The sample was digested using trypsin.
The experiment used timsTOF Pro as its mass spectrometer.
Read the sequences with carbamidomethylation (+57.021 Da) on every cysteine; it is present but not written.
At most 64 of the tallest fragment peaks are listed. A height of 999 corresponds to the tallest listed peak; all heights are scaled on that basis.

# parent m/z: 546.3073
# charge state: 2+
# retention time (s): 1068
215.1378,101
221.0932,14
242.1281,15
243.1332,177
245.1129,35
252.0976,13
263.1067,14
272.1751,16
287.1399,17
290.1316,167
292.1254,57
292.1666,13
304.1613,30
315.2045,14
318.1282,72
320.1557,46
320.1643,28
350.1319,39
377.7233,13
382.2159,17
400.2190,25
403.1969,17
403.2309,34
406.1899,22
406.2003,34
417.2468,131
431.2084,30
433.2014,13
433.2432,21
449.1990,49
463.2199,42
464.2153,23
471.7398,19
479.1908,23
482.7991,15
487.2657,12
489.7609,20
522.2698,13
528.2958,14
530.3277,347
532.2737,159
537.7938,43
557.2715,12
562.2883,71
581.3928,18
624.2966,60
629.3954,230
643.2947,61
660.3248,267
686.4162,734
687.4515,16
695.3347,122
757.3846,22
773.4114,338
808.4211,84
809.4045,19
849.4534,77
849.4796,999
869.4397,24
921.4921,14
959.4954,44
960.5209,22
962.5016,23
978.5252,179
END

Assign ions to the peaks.
304.1613 (y2 +ER), 417.2468 (y3 +L), 530.3277 (y4 +L), 629.3954 (y5 +V), 315.2045 (y5^2), 686.4162 (y6 +G), 849.4796 (y7 +Y), 978.5252 (y8 +E), 489.7609 (y8^2), 243.1332 (b2 +LE), 406.2003 (b3 +Y), 463.2199 (b4 +G), 562.2883 (b5 +V), 287.1399 (y2-NH3), 400.2190 (y3-NH3), 960.5209 (y8-H2O), 215.1378 (a2), 537.7938 (prec-NH3^2), 221.0932 (YG internal), 350.1319 (EYG internal), 433.2432 (YGVL internal)

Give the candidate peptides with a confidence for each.
  LEYGVLLER (99%)